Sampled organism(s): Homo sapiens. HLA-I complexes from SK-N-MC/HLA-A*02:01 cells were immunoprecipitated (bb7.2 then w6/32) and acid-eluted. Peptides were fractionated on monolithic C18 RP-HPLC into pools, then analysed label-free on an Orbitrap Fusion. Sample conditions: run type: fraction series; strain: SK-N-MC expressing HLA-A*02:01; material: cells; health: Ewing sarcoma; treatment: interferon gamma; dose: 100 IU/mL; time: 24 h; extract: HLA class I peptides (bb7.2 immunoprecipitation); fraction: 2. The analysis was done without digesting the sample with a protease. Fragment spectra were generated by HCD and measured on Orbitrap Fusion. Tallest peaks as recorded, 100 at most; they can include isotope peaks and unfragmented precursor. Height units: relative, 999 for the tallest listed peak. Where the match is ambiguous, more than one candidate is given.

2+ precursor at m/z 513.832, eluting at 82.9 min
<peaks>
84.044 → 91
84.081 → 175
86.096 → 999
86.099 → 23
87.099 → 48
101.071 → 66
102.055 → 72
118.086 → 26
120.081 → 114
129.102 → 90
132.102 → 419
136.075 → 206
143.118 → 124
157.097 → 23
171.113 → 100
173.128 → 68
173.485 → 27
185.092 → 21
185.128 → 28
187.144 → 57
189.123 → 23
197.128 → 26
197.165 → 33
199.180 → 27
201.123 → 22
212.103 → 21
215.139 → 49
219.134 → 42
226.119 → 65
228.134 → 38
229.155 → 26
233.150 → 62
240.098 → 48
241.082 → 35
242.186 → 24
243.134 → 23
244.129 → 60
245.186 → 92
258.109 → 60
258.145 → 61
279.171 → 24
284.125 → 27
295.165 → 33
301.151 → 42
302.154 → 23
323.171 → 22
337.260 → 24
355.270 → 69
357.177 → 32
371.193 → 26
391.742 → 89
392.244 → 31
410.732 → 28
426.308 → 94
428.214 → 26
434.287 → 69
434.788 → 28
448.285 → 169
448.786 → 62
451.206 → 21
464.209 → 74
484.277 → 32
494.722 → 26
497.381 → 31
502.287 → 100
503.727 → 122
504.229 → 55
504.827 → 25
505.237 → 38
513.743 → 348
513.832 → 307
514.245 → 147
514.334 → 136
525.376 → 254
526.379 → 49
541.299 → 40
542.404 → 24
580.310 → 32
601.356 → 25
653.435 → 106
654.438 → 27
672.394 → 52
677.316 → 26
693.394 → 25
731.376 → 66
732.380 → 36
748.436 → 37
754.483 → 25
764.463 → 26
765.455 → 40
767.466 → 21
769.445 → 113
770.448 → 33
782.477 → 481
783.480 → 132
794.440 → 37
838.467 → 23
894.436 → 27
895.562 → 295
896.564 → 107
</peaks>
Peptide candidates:
- KLLAVQELL: 99%
Mods: none | Calculated mass: 1025.6485 Da | Intensity explained: 66% | Taxon: Homo sapiens | Observed mass: 1025.649 Da | Order not fixed by the main ion series: K1-L2
Fragment assignments:
- 86.10: L/I immonium
- 782.48: b7+
- 132.10: y1+
- 513.83: precursor++
- 895.56: b8+
- 525.38: b5+
- 84.08: K-NH3 immonium
- 448.29: b8++
- 514.33: precursor++ isotope
- 783.48: b7+ isotope
- 143.12: int. AV-CO
- 896.56: b8+ isotope
- 653.44: b6+
- 502.29: y4+
- 171.11: int. AV
- 426.31: b4+
- 245.19: y2+
- 84.04: E-H2O immonium
- 391.74: b7++
- 102.06: E immonium
- 355.27: b3+
- 101.07: Q immonium
- 448.79: b8++ isotope
- 258.11: int. QE
- 672.39: y6+
- 215.14: int. EL-CO
- 526.38: b5+ isotope
- 87.10: L/I immonium isotope
- 240.10: int. QE-H2O
- 765.46: b7-NH3+
- 228.13: int. VQ
- 484.28: y4-H2O+
- 357.18: int. VQE
- 497.38: a5+
- 392.24: b7++ isotope
- 185.13: int. LA
- 654.44: b6+ isotope
- 764.46: b7-H2O+
- 371.19: int. QEL
- 428.21: int. AVQE
- 504.83: precursor-H2O++
- 754.48: a7+
- 601.36: y5+
- 337.26: b3-H2O+
- 242.19: b2+
- 243.13: int. EL
- 767.47: y7-H2O+